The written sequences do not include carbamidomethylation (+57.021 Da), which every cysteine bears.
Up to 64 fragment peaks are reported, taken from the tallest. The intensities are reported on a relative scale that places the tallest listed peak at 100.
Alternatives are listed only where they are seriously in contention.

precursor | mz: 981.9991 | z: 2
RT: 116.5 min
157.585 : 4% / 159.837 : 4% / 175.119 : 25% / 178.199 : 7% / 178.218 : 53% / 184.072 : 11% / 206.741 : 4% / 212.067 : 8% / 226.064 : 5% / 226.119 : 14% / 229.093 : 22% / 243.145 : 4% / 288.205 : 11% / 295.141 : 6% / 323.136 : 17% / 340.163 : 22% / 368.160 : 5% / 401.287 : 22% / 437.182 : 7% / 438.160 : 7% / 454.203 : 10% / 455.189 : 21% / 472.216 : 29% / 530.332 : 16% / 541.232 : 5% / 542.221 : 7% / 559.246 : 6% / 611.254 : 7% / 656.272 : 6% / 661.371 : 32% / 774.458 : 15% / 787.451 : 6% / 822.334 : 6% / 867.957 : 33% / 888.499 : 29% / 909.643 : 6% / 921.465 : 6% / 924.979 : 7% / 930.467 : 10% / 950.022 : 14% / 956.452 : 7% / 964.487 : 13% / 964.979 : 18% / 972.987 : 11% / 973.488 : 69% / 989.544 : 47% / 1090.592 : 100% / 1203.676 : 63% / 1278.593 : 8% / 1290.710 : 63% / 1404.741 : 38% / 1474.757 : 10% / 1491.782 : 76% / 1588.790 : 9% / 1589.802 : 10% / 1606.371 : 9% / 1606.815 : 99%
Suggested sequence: NNKDSNSLTTNIMEILR (0.99)
Mods: none
Elemental formula: C80H139N25O30S
Bonds covered: 16 of 16
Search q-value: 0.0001
Ions assigned:
175.12 → y1
212.07 → b2-NH3
229.09 → b2
243.15 → internal NK
288.21 → y2
340.16 → b3-NH3
401.29 → y3
454.20 → b4-H2O
455.19 → b4-NH3
472.22 → b4
530.33 → y4
541.23 → b5-H2O
542.22 → b5-NH3
559.25 → b5
661.37 → y5
774.46 → y6
867.96 → y15²⁺
888.50 → y7
924.98 → y16²⁺
956.45 → b9-H2O
972.99 → precursor-H2O²⁺
973.49 → precursor-NH3²⁺
989.54 → y8
1090.59 → y9
1203.68 → y10
1290.71 → y11
1404.74 → y12
1474.76 → y13-NH3
1491.78 → y13
1588.79 → y14-H2O
1589.80 → y14-H2O M+1
1606.82 → y14

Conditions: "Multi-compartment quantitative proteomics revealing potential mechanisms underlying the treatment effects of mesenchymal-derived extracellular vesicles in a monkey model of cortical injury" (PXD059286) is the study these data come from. Sample: Macaca mulatta. Experimental condition: material: depleted plasma; health: cortical injury of primary motor cortex; time: 14 days after injury (before second infusion). For digestion, trypsin was used. Data were collected with HCD fragmentation on Orbitrap Fusion Lumos.